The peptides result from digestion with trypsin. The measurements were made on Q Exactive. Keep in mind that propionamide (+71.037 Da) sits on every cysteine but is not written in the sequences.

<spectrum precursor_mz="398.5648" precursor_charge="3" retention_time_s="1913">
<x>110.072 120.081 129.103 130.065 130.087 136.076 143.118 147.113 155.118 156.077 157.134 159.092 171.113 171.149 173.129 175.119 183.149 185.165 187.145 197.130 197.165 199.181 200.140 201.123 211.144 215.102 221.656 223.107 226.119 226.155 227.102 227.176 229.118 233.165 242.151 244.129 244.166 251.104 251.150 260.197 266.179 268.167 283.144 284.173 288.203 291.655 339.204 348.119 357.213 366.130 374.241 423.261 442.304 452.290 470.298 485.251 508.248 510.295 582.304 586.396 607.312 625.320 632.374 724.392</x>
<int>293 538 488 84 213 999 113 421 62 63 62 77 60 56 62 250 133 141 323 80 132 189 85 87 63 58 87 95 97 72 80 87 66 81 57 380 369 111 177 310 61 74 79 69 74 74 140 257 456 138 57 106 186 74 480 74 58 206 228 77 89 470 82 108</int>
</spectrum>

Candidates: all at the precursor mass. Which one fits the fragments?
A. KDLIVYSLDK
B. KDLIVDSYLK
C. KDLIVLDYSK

The peptide is KDLIVDSYLK (B).

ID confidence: 99%
Assigned peaks: 147.113 = y1 | 260.197 = y2 | 423.261 = y3 | 510.295 = y4 | 625.320 = y5 | 724.392 = y6 | 244.129 = b2 | 357.213 = b3 | 470.298 = b4 | 129.103 = y1-H2O | 130.087 = y1-NH3 | 607.312 = y5-H2O | 226.119 = b2-H2O | 227.102 = b2-NH3 | 339.204 = b3-H2O | 452.290 = b4-H2O | 442.304 = a4 | 199.181 = LI-CO internal | 201.123 = DL-CO internal | 215.102 = VD internal | 223.107 = SY-CO internal | 227.176 = LI internal | 229.118 = DL internal | 251.104 = SY internal | 348.119 = DSY-H2O internal | 366.130 = DSY internal | 136.076 = immonium Y